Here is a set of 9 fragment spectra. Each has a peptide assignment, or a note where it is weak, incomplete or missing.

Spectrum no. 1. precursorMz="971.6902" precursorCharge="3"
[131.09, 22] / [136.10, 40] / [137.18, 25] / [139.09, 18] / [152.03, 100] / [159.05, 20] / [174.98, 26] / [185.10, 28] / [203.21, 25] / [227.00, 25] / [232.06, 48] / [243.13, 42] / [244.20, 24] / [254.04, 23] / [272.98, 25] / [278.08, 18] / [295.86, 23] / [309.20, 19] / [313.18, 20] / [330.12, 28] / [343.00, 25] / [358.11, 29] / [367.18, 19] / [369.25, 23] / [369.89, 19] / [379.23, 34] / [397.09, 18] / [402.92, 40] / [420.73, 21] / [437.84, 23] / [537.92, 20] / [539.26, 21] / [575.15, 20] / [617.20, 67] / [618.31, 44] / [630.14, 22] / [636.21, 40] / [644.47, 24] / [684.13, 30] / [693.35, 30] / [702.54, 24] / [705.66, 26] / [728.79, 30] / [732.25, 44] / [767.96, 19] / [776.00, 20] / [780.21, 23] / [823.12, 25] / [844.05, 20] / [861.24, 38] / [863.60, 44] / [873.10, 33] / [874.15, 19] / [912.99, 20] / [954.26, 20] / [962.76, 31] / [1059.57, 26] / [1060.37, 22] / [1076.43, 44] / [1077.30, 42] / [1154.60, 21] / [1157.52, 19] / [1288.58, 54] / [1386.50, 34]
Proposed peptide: no peptide assigned

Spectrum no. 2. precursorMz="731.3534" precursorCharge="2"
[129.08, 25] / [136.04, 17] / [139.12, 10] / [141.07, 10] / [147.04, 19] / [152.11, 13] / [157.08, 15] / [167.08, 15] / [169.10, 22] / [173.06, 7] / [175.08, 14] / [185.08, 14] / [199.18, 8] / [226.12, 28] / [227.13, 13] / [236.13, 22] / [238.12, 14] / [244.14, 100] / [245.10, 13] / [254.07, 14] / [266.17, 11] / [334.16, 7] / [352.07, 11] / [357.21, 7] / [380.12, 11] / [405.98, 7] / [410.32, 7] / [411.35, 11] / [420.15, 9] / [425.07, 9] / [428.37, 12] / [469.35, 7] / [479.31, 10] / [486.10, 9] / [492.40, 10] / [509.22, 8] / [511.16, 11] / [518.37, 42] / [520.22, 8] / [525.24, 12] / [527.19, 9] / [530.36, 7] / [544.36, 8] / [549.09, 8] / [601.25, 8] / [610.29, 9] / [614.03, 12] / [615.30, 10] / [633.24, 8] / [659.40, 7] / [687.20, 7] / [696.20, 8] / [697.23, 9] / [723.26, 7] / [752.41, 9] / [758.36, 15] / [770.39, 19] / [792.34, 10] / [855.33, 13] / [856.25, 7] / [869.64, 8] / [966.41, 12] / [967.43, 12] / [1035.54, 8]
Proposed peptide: GSPSS[+79.9663]PVGSTPAIPK - moderate, 80% or GSPS[+79.9663]SPVGSTPAIPK - very weak, 15%
The peaks do not settle the modification site.
Protein's organism: Mus musculus
Peak identities (best match):
- y1 +K, 147.04
- y2 +P, 244.14
- y3 +I, 357.21
- y4 +A, 428.37
- y5 +P, 525.24
- y8 +GST, 770.39
- y9 +V, 869.64
- y10 +P, 966.41
- y13^2 +PSS[+79.9663], 659.40
- y1-H2O, 129.08
- y2-H2O, 226.12
- y4-H2O, 410.32
- y8-H2O, 752.41
- y11-H3PO4, 1035.54
- y11-H3PO4^2, 518.37

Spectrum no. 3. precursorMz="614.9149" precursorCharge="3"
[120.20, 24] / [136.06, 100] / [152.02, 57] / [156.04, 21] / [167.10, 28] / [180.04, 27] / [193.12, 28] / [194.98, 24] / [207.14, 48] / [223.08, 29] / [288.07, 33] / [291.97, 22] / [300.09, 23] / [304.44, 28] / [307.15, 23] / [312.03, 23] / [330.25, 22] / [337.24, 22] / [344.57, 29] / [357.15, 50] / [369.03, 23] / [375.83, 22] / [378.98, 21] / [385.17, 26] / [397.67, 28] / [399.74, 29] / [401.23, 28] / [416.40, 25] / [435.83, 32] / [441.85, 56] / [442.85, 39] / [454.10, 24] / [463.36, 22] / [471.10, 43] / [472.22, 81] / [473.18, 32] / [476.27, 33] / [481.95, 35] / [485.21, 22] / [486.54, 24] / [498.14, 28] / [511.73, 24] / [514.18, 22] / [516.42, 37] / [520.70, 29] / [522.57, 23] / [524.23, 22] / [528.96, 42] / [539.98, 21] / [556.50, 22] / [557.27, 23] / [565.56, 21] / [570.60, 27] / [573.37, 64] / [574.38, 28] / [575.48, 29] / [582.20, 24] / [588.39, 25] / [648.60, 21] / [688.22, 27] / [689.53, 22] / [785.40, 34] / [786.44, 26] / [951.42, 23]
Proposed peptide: FS[+79.9663]TYSQS[+79.9663]PPDTPSLR - weak, 40% or FST[+79.9663]YSQS[+79.9663]PPDTPSLR - very weak, 20% or FSTYS[+79.9663]QS[+79.9663]PPDTPSLR - very weak, 20% or FS[+79.9663]TYS[+79.9663]QSPPDTPSLR - very weak, 5%
The peaks do not settle the modification site.
Protein's organism: Mus musculus
Peak identities (best match):
- y2 +LR, 288.07
- y4 +PS, 472.22
- y5 +T, 573.37
- y6 +D, 688.22
- y7 +P, 785.40
- y8^2 +P, 441.85
- y9-H3PO4, 951.42
- y9-H3PO4^2, 476.27
- immonium Y, 136.06
- y4+i, 473.18
- y5+i, 574.38

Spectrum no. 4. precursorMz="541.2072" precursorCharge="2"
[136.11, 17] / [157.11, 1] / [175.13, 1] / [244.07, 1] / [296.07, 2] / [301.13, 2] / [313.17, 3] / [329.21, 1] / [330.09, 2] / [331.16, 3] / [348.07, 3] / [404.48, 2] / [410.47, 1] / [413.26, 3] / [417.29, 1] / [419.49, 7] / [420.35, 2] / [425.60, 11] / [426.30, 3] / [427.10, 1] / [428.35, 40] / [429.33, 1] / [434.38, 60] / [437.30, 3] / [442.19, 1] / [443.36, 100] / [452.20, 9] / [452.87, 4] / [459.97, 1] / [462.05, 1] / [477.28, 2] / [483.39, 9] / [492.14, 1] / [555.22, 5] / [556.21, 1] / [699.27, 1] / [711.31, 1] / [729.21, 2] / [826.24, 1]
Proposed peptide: not identified

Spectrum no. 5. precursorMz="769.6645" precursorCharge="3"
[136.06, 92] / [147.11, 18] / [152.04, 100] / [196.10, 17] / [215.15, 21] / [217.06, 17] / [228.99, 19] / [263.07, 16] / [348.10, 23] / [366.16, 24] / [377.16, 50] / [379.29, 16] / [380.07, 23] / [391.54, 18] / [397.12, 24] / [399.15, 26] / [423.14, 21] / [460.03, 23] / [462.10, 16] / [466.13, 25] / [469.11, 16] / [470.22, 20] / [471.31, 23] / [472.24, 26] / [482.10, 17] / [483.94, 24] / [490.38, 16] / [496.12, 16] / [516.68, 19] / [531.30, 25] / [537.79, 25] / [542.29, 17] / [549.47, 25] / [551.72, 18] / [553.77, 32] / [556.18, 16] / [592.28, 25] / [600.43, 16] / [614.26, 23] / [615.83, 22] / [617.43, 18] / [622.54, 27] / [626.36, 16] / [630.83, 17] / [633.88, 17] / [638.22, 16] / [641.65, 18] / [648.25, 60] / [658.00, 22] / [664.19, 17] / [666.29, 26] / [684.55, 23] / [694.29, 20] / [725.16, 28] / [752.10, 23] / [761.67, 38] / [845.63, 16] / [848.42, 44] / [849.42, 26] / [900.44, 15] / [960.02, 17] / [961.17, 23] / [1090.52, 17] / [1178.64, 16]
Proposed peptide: unidentified

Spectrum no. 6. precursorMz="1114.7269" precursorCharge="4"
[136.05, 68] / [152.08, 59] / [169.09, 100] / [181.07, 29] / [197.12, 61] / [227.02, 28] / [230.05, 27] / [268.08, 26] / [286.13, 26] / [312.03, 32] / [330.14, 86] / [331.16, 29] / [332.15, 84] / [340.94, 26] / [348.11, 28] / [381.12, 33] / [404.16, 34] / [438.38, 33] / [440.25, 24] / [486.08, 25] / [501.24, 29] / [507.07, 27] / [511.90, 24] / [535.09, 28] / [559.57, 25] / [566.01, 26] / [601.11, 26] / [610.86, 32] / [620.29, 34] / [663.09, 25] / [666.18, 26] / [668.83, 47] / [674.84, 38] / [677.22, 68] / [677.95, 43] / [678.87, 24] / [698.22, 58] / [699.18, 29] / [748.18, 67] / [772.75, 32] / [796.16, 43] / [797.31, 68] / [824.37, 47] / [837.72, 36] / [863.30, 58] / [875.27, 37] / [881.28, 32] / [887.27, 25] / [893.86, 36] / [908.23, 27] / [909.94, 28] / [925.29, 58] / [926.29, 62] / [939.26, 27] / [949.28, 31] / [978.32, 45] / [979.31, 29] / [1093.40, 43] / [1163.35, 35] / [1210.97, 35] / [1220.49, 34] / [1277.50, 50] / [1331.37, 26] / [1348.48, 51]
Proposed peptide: no reliable match

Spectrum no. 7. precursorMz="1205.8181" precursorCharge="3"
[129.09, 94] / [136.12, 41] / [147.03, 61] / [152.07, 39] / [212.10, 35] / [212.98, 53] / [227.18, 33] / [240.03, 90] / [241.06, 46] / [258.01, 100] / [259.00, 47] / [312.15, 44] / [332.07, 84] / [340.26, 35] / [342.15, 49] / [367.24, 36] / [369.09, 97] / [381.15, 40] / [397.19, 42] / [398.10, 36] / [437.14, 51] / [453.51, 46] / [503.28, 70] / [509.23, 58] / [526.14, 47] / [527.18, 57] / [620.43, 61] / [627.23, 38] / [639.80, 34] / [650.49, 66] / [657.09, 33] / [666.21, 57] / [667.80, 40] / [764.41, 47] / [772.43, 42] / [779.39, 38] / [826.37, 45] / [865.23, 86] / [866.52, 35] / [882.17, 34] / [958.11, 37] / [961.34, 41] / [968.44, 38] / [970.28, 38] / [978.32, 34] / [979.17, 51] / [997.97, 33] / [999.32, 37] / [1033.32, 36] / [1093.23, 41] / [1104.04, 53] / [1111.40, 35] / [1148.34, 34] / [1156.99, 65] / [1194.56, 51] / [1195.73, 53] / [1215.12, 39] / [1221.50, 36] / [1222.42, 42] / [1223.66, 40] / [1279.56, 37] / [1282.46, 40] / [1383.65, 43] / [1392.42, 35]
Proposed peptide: unknown

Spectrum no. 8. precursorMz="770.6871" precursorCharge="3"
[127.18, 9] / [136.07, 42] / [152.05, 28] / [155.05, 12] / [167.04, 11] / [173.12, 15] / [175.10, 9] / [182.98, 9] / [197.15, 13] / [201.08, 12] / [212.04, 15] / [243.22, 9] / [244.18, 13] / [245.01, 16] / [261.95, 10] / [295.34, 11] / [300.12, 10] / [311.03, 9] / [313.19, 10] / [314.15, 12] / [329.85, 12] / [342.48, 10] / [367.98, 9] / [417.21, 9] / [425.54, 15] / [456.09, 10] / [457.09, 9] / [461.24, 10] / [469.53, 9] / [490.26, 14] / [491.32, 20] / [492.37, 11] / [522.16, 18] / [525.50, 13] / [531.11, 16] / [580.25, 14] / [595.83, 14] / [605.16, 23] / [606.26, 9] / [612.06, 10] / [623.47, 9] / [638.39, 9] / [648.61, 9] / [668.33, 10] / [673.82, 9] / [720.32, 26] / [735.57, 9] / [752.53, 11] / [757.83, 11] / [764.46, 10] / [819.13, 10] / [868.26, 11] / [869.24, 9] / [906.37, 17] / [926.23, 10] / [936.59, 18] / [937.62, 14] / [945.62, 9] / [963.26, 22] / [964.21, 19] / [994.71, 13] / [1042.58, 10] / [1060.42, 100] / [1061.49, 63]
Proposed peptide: SIS[+79.9663]SSNPDLAVVPGSVDDEVSR - weak, 45% or SISSS[+79.9663]NPDLAVVPGSVDDEVSR - very weak, 20% or SISS[+79.9663]SNPDLAVVPGSVDDEVSR - very weak, 20% or S[+79.9663]ISSSNPDLAVVPGSVDDEVSR - very weak, 10%
The peaks do not settle the modification site.
Protein's organism: Mus musculus
Peak identities (best match):
- y1 +R, 175.10
- y4 +EVS, 490.26
- y5 +D, 605.16
- y6 +D, 720.32
- y8 +SV, 906.37
- y10 +PG, 1060.42
- y11^2 +V, 580.25
- b2 +SI, 201.08
- b3 +S[+79.9663], 367.98
- b8, 868.26
- a2, 173.12
- y5+i, 606.26
- y10+i, 1061.49

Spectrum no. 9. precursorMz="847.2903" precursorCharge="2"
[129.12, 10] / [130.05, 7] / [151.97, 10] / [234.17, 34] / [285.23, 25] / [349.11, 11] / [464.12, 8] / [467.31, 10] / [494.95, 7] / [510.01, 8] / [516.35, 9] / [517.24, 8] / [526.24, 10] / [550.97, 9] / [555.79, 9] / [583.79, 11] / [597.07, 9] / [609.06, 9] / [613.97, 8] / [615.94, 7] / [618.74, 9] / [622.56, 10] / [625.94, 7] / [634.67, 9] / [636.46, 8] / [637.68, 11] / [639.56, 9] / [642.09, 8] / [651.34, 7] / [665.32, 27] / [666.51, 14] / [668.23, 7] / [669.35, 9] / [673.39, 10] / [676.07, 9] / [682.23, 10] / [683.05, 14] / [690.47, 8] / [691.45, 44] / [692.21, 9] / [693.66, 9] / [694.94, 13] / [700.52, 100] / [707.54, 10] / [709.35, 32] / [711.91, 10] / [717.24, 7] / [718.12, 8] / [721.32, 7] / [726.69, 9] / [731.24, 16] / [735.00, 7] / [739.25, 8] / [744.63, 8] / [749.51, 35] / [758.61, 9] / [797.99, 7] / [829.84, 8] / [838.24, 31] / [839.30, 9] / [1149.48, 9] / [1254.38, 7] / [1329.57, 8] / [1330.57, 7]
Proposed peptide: RKS[+79.9663]LS[+79.9663]DS[+79.9663]ESDDSK - weak, 60% or RKS[+79.9663]LSDS[+79.9663]ES[+79.9663]DDSK - very weak, 20% or RKSLS[+79.9663]DS[+79.9663]ES[+79.9663]DDSK - very weak, 10% or RKS[+79.9663]LS[+79.9663]DSES[+79.9663]DDSK - very weak, 5%
The peaks do not settle the modification site.
Protein's organism: Mus musculus
Peak identities (best match):
- y2 +SK, 234.17
- y3 +D, 349.11
- y4 +D, 464.12
- b2 +RK, 285.23
- b9^2, 615.94
- b10^2 +D, 673.39
- y9-H3PO4^2, 516.35
- b4-H3PO4, 467.31
- a1 or y1-H2O, 129.12
- b6-H3PO4 or y7-H3PO4, 749.51
- precursor-H2O^2, 838.24

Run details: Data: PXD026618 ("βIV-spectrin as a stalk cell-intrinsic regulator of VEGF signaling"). The sample under study is from Mus musculus. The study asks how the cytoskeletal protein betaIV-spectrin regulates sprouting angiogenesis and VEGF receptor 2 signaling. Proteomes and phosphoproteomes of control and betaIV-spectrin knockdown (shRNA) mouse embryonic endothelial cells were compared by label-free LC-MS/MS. Instrument = Orbitrap Fusion Lumos. Low-resolution MS/MS; allow 0.5 m/z on fragment masses.